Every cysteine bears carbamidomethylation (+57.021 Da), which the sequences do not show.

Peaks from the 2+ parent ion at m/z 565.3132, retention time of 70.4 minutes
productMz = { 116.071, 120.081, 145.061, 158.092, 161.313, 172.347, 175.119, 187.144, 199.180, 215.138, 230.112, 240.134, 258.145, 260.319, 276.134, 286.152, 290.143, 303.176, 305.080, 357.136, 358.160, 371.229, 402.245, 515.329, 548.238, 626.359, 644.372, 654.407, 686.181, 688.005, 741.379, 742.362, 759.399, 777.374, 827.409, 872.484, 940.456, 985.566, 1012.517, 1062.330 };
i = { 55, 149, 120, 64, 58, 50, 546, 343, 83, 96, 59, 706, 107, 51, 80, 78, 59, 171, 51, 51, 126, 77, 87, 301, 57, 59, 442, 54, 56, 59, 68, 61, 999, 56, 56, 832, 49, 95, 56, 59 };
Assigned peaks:
ion	m/z
y1 +R	175.119
y2 +Q	303.176
y3 +V	402.245
y4 +L	515.329
y5 +E	644.372
y6 +D	759.399
y7 +L	872.484
y8 +I	985.566
b1 +[Carbamyl]-T	145.061
b2 +I	258.145
b3 +L	371.229
y1-NH3	158.092
y2-NH3	286.152
y5-H2O	626.359
b2-H2O	240.134
internal-LDE	358.160
What it could be: {"[Carbamyl]-TILDELVQR": "high, 99%"}
Elemental formula: C48H84N14O17
Bond coverage: 8 of 8
From protein: UDP-glucuronosyltransferase 2B4 (UGT2B4, P06133)
Position in protein: 41-49
Protein's organism: Homo sapiens
Precursor neutral mass: 1128.612 Da
Order not shown by the fragments: none

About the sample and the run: Taxon: Homo sapiens. Recorded for this sample: clinical group: histologically normal; time: adult; material: liver; extract: basic reversed-phase peptide fractionation; method: basic reversed-phase fractionation, LTQ Orbitrap Velos; fraction: 20. The peptides come from proteins digested with trypsin. Acquired with HCD fragmentation.